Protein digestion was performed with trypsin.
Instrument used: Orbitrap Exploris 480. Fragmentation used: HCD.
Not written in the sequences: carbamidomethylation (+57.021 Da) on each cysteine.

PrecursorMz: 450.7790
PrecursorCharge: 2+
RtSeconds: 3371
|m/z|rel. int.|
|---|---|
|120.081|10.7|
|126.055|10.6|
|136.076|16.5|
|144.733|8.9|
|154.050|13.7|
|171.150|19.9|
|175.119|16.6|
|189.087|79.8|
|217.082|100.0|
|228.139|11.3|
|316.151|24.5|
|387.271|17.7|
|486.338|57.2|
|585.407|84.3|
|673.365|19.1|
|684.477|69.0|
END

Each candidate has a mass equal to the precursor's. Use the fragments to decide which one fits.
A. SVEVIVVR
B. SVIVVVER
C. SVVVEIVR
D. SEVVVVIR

D, sequence SEVVVVIR. Compare the matched b and y ions: 4 for A, 1 for B, 2 for C and 7 for D.

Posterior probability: 0.99
Identified fragments: y1 (175.119); a2 (189.087); b2 (217.082); b3 (316.151); y3 (387.271); y4 (486.338); y5 (585.407); y6 (684.477)